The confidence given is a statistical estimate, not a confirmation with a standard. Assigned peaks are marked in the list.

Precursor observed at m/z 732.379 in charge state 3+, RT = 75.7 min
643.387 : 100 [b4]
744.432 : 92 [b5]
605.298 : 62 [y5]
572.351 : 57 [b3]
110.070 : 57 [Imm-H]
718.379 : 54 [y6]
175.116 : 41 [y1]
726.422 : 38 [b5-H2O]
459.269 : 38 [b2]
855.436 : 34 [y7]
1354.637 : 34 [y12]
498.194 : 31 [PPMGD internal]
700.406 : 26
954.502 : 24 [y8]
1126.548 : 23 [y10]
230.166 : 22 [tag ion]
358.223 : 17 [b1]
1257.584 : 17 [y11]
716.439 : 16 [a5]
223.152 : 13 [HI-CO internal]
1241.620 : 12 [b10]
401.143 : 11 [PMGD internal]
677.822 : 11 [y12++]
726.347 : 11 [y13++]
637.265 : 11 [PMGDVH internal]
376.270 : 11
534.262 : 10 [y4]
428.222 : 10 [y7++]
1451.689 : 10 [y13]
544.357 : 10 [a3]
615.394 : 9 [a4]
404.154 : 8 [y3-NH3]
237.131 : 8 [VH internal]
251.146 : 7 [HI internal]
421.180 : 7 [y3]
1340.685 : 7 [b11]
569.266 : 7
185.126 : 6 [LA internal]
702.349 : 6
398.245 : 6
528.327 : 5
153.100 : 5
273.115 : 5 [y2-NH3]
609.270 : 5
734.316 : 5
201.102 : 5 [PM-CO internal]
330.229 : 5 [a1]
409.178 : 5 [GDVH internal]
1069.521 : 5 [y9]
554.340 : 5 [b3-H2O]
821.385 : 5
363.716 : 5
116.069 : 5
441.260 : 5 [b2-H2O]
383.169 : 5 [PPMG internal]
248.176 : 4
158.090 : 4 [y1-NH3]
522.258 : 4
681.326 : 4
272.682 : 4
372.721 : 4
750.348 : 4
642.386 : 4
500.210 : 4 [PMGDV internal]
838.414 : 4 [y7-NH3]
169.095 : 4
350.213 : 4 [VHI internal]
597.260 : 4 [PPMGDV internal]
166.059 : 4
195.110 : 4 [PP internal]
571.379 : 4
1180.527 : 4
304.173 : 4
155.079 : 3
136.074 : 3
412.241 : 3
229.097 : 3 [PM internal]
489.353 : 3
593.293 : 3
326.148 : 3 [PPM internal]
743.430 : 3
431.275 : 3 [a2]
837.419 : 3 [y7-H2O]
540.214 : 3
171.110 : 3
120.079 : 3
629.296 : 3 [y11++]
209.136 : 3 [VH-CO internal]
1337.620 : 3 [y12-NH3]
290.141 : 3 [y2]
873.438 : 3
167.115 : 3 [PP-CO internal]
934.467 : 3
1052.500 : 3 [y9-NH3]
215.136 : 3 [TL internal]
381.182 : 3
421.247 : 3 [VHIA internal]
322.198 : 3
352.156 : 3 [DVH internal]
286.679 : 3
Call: (+229.16)-QTLATPPMGDVHIAIMDR
Match confidence: firm
Modified residues: a TMT 6/10/11-plex tag on the N-terminus
Theoretical neutral mass: 2194.1441 Da
Cleavages seen: 17 of 17
Species: Mus musculus
Neutral mass: 2194.115 Da
Residues the ladder does not order: none

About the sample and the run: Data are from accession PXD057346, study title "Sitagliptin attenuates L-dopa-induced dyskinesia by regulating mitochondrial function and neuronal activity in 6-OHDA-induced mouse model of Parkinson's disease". This sample is of Mus musculus origin. Proteolytic enzyme: trypsin. Instrument: Orbitrap Exploris 240; fragmentation: HCD.